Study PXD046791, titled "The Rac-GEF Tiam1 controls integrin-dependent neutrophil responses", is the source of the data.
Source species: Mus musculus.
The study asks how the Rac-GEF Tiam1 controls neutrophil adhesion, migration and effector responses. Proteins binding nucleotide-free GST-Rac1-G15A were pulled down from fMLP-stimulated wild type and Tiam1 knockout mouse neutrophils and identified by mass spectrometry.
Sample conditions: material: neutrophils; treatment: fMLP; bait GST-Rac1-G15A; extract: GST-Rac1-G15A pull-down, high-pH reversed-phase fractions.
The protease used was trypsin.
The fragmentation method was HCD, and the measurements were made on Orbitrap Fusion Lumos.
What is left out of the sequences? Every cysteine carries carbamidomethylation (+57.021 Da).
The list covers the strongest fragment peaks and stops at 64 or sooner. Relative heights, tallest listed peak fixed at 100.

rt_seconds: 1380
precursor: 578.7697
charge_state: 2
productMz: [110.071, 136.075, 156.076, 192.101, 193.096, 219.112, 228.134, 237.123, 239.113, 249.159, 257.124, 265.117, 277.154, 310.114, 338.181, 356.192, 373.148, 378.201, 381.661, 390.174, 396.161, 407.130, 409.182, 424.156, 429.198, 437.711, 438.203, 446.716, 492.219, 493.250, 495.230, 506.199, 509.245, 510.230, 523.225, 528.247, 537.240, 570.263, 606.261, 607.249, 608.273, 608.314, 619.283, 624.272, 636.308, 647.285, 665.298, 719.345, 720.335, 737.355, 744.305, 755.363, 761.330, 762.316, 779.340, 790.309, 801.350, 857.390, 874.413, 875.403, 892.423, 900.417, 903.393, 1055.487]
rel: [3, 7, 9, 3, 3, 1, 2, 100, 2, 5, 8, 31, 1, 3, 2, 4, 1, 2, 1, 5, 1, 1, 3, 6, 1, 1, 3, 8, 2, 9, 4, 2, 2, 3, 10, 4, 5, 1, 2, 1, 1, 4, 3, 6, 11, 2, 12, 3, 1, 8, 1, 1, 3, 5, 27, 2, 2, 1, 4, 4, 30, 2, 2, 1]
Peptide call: TYLNGDHVTH [0.99]
Theoretical neutral mass: 1155.5309 Da
Precursor error: -5.2 ppm
Explained intensity: 78%
Bond coverage: 9 of 9
Protein: Glutathione S-transferase class-mu 26 kDa isozyme (P08515)
Protein positions: 141-150
Taxon: Schistosoma japonicum
Neutral mass: 1155.525 Da
Cleavage: one end was not made by the enzyme
Peaks accounted for:
* 110.071 = imm H
* 136.075 = imm Y
* 156.076 = y1+
* 228.134 = int LN
* 237.123 = a2+
* 239.113 = y2-H2O+
* 249.159 = int YL-CO
* 257.124 = y2+
* 265.117 = b2+
* 277.154 = int YL
* 310.114 = int GDH
* 338.181 = y3-H2O+
* 356.192 = y3+
* 378.201 = b3+
* 381.661 = y7-NH3++
* 390.174 = y7++
* 409.182 = int GDHV
* 424.156 = int NGDH
* 437.711 = y8-H2O++
* 438.203 = y8-NH3++
* 446.716 = y8++
* 493.250 = y4+
* 528.247 = y9++
* 570.263 = prec-NH3++
* 608.273 = y5+
* 647.285 = y6-H2O+
* 665.298 = y6+
* 761.330 = y7-H2O+
* 762.316 = y7-NH3+
* 779.340 = y7+
* 801.350 = b7+
* 874.413 = y8-H2O+
* 875.403 = y8-NH3+
* 892.423 = y8+
* 900.417 = b8+
* 1055.487 = y9+